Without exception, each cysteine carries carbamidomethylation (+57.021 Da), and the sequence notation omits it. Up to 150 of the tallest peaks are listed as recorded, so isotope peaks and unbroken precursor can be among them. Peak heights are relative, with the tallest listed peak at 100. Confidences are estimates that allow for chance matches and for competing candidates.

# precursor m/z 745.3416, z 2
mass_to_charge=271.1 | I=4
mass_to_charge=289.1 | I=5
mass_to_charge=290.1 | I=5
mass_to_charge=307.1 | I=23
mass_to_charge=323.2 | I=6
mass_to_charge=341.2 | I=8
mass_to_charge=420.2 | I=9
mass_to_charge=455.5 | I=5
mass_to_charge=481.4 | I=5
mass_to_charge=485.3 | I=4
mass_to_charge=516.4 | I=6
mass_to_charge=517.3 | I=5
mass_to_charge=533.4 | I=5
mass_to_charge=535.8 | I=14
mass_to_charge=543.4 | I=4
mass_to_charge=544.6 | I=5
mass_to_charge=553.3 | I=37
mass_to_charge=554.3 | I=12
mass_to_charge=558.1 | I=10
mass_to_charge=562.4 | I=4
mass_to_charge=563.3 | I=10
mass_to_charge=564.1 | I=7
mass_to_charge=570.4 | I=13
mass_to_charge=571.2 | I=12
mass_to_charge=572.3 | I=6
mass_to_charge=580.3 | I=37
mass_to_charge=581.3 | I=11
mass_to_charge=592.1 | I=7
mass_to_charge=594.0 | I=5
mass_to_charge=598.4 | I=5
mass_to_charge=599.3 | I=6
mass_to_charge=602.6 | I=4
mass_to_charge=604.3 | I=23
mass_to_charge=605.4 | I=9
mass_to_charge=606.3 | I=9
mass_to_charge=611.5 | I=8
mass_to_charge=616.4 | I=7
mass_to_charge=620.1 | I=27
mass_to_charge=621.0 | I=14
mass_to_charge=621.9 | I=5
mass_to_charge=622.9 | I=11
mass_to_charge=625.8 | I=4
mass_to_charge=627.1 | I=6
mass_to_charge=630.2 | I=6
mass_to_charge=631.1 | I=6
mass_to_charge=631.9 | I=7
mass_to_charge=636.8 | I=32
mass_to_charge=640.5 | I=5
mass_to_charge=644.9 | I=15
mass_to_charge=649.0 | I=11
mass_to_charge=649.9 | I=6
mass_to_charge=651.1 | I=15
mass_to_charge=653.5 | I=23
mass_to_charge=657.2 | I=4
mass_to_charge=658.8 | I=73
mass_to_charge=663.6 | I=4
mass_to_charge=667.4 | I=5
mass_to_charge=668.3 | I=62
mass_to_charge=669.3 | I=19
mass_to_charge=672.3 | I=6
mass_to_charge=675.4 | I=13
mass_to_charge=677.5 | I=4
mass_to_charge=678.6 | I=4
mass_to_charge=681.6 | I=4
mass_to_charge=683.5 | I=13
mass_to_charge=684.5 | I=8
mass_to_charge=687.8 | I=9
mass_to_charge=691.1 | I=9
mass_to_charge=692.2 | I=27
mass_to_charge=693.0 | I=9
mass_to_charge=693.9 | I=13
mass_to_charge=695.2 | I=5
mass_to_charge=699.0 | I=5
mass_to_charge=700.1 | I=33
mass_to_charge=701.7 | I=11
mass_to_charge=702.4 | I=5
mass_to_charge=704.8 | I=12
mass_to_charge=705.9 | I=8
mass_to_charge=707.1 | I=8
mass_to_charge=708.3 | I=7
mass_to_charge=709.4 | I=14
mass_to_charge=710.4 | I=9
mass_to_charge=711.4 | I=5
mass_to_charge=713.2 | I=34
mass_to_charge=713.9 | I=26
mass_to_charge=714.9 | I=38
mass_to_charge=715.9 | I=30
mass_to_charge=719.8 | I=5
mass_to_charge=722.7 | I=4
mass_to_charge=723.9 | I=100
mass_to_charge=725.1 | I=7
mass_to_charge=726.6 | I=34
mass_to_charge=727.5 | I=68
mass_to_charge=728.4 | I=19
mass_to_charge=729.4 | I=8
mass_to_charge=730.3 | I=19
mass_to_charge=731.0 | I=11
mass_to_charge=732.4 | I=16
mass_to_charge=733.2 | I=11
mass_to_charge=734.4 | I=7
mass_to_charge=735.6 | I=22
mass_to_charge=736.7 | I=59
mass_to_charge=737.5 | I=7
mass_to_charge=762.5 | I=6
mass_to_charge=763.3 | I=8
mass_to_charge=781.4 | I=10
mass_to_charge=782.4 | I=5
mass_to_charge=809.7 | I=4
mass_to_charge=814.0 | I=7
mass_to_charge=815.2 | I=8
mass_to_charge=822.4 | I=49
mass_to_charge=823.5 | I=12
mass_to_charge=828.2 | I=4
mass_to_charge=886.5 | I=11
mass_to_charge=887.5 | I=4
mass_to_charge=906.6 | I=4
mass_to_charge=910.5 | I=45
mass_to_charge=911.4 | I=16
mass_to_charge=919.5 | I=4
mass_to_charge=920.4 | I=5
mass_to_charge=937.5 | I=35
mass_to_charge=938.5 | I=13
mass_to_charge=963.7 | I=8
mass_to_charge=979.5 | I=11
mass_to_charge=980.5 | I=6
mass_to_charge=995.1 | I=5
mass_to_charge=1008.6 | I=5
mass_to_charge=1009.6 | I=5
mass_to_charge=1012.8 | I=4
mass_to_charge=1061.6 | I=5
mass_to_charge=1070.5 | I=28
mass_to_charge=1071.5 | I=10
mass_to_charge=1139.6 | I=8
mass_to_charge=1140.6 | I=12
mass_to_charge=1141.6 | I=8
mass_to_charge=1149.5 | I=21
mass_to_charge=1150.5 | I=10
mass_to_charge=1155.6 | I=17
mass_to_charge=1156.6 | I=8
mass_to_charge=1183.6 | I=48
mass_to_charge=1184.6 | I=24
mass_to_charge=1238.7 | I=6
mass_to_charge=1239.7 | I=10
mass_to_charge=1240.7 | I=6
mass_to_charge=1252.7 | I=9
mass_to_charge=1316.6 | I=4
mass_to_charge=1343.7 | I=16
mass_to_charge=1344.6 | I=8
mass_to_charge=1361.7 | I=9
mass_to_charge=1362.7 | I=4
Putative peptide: SPRPDDIECLCK 99%
Formula: C60H100N18O22S2 | Theoretical neutral mass: 1488.6701 Da | Share of listed intensity explained: 35% | Bond coverage: 9 of 11 | Source protein: MI domain-containing protein (CHLRE_17g696250v5, A0A2K3CNL9) | Protein positions: 1328-1339 | Organism: Chlamydomonas reinhardtii
Explained peaks: 307.1 y2, 580.3 y4, 709.4 y5, 822.4 y6, 937.5 y7, 1149.5 y9, 653.5 y10²⁺, 341.2 b3, 553.3 b5, 668.3 b6, 781.4 b7, 910.5 b8, 1070.5 b9, 1183.6 b10, 1343.7 b11, 563.3 y4-NH3, 920.4 y7-NH3, 323.2 b3-H2O, 763.3 b7-H2O, 1155.6 a10, 420.2 y3 or b4-H2O, 736.7 p-H2O²⁺, 554.3 b5+i, 581.3 y4+i, 669.3 b6+i, 782.4 b7+i, 823.5 y6+i, 911.4 b8+i, 938.5 y7+i, 1071.5 b9+i, 1150.5 y9+i, 1184.6 b10+i, 1344.6 b11+i

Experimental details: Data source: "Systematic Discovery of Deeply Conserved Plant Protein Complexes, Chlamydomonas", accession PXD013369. In terms of species, the sample is from Chlamydomonas reinhardtii. The sample: run type: fraction series; strain: UTEX 2337 (cell wall-less); material: whole cells; extract: nuclear extract (CelLytic PN kit); method: size exclusion fractionation (BioSep-SEC-s4000), Orbitrap Fusion; fraction: 27. Peptides were generated by digestion with trypsin. Fragment tolerance: 0.5 m/z.